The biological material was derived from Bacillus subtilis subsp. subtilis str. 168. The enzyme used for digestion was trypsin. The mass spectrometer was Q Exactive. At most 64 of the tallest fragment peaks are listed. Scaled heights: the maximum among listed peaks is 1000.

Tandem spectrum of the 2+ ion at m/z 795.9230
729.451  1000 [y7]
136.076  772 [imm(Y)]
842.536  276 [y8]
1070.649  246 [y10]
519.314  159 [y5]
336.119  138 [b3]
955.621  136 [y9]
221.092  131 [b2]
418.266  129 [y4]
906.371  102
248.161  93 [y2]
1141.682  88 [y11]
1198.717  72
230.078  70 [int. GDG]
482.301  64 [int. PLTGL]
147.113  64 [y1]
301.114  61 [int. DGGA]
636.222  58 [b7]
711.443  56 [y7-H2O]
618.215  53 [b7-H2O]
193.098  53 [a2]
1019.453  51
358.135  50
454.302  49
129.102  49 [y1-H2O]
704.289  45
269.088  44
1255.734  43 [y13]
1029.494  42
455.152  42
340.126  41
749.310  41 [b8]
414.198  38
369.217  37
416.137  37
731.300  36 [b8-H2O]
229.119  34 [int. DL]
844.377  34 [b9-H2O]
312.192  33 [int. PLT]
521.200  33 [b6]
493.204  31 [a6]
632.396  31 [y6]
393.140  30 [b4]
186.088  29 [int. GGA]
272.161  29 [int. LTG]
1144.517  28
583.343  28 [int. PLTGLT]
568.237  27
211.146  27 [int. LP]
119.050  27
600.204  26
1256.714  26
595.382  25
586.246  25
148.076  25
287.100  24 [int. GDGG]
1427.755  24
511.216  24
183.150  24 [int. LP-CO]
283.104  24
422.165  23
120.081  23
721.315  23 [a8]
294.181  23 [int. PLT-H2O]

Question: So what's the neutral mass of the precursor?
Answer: 1589.831 Da, found by subtracting 1.00728 from the m/z and multiplying the difference by 2.

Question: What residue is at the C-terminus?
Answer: Lysine, i.e. K.

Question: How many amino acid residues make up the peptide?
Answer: It has 16 residues.

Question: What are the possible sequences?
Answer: {"YGDGGADLLPLTGLTK": "99%"}

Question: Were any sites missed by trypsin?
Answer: None.

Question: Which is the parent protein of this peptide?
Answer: NH(3)-dependent NAD(+) synthetase (nadE, P08164), residues 172 to 187.

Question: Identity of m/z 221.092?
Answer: It is b2 at m/z 221.092: the first 2 residues (YG), charge 1+.